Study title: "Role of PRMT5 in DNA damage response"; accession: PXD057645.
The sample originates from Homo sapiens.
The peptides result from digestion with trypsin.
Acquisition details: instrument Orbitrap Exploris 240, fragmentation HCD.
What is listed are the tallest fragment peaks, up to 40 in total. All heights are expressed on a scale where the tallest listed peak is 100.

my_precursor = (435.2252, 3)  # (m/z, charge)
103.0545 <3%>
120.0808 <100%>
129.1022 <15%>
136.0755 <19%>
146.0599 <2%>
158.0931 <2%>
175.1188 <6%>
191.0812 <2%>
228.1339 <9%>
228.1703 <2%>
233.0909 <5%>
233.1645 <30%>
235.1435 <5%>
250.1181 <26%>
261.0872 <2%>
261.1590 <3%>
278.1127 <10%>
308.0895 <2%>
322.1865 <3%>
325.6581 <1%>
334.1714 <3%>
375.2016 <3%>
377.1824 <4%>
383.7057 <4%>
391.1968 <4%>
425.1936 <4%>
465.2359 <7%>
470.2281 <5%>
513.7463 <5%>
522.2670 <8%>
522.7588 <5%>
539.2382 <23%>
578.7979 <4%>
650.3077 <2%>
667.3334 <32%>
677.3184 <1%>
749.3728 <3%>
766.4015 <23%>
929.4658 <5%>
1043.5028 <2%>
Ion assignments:
* 175.12 = y1 +R
* 322.19 = y2 +F
* 425.19 = y3 +C
* 539.24 = y4 +N
* 667.33 = y5 +K
* 334.17 = y5++
* 766.40 = y6 +V
* 383.71 = y6++
* 929.47 = y7 +Y
* 465.24 = y7++
* 1043.50 = y8 +N
* 578.80 = y9++ +I
* 261.16 = b2 +FI
* 375.20 = b3 +N
* 158.09 = y1-NH3
* 650.31 = y5-NH3
* 325.66 = y5-NH3++
* 749.37 = y6-NH3
* 513.75 = y8-NH3++
* 233.16 = a2
* 228.13 = int(IN)
* 228.17 = int(VK)
* 250.12 = int(NY-CO)
* 278.11 = int(NY)
* 377.18 = int(NYV)
* 391.20 = int(INY)
* 120.08 = imm. F
* 136.08 = imm. Y
Peptide: FINYVKNCFR
Assignment confidence: 0.99
Competing matches: -
Modifications: none
Theoretical neutral mass: 1302.6543 Da
Mass error: -0.4 ppm
Intensity explained: 86%
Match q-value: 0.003
From protein: Nucleophosmin (NPM1, P06748)
Species: Homo sapiens
Measured neutral mass: 1302.654 Da
Residues the ladder does not order: none